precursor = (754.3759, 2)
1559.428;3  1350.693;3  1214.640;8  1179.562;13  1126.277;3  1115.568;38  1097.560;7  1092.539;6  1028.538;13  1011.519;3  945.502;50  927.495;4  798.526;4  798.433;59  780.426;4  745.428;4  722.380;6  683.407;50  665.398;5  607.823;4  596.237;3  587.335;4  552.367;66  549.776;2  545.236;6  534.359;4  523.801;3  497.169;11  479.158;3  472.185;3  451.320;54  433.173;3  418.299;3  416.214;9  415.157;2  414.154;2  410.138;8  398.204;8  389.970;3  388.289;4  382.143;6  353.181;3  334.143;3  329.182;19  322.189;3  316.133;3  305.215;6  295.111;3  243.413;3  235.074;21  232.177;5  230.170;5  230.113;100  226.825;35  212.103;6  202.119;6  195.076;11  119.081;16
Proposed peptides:
  TQVSM(+15.99)FDMTK(+304.21) (confidence 99%)
Modifications: oxidation on M5 and a TMTpro tag on K10 | Chemical formula: C58[13C]7H107N13[15N]2O21S2 | Theoretical neutral mass: 1506.7383 Da | Matched intensity: 81% | Precursor neutral mass: 1506.737 Da | Order taken from the database: T1-Q2
Marked peaks: a2 at 202.12; b2-H2O at 212.10; b2 at 230.11; SM(+15.99) internal at 235.07; M(+15.99)F internal at 295.11; tag ion at 305.22; VSM(+15.99)-H2O internal at 316.13; b3 at 329.18; VSM(+15.99) internal at 334.14; SM(+15.99)F internal at 382.14; b4-H2O at 398.20; M(+15.99)FD internal at 410.14; b4 at 416.21; y1 at 451.32; SM(+15.99)FD internal at 497.17; y2-H2O at 534.36; b5-H2O at 545.24; y2 at 552.37; y3-H2O at 665.40; y3 at 683.41; p-CH4SO^2 at 722.38; y4-H2O at 780.43; y4 at 798.43; y5-H2O at 927.50; y5 at 945.50; y6-CH4SO at 1028.54; y6 at 1092.54; y7-CH4SO at 1115.57; y7 at 1179.56; y8-CH4SO at 1214.64

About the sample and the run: Protein digestion was performed with trypsin. Mass spectrometer used: Orbitrap Fusion Lumos.